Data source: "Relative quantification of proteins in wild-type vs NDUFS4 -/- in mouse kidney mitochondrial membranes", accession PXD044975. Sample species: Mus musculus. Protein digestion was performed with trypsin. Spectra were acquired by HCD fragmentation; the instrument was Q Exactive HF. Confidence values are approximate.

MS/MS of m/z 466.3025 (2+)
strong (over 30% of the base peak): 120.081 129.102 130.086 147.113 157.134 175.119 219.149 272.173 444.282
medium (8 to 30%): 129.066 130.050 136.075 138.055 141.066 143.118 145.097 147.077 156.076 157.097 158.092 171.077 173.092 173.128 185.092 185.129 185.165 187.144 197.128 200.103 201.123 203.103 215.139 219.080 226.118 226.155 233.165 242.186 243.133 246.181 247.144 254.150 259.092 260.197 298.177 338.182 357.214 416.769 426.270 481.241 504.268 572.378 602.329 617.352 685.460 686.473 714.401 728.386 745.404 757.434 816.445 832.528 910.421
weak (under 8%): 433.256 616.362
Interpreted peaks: 147.113 -> y1, 260.197 -> y2, 444.282 -> y4, 572.378 -> y5, 685.460 -> y6, 832.528 -> y7, 416.769 -> y7++, 247.144 -> b2, 129.102 -> y1-H2O, 130.086 -> y1-NH3, 242.186 -> y2-H2O, 426.270 -> y4-H2O, 219.149 -> a2, 298.177 -> int PSI, 120.081 -> immonium F
Candidate: VFIKPSIK
Confidence: 99%
Modified residues: none
Chemical formula: C46H78N10O10
Theoretical neutral mass: 930.5902 Da
Protein's organism: Mus musculus
Apparently also in the isolation window: IAQLEEVK, 2+, precursor 465.27. Ions: 185.129 -> b2, 246.181 -> y2, 504.268 -> y4, 617.352 -> y5, 745.404 -> y6, 816.445 -> y7